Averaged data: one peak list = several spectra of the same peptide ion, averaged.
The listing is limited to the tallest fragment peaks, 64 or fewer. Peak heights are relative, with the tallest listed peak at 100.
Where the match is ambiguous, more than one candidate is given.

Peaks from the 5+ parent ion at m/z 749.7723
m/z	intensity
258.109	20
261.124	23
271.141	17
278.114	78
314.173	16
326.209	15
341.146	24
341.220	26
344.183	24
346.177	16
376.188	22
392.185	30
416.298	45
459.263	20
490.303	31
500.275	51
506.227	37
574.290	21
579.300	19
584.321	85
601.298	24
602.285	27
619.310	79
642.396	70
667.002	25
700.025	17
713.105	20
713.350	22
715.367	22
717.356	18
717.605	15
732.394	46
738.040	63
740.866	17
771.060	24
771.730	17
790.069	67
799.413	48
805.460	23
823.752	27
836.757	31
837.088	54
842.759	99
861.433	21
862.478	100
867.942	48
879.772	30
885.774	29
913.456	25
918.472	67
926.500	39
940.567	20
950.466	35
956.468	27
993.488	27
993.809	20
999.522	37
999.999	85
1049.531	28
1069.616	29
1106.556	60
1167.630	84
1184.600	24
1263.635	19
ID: DLYNLLEQTEGTGVNVYTHGEMLPAHGYPELRK - very strong
Modifications: none
Source protein: Hydroxylamine reductase (hcp, P75825)
Order not fixed by the main ion series: D1-Y3, Q8-T9, G20-L23, P24-A25, P29-E30, L31-K33
Assignments: 258.109 EQ internal, 261.124 YP internal, 271.141 GVN internal, 278.114 YN internal, 341.220 NLL internal, 392.185 b3, 416.298 y3, 500.275 y8 2+, 506.227 b4, 584.321 y10 2+, 601.298 b5-H2O, 602.285 b5-NH3, 619.310 b5, 642.396 y5, 667.002 y17 3+, 700.025 y18 3+, 715.367 b6-NH3, 732.394 b6, 738.040 y19 3+, 771.060 y20 3+, 790.069 y21 3+, 799.413 y14 2+, 805.460 y6, 823.752 y22 3+, 842.759 y23 3+, 861.433 b7, 862.478 y7, 867.942 y15 2+, 885.774 y24 3+, 918.472 y16 2+, 999.999 y17 2+, 1049.531 y18 2+, 1106.556 y19 2+, 1167.630 y10, 1184.600 y21 2+, 1263.635 y23 2+

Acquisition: Source species: Escherichia coli. Fragmentation was done with HCD.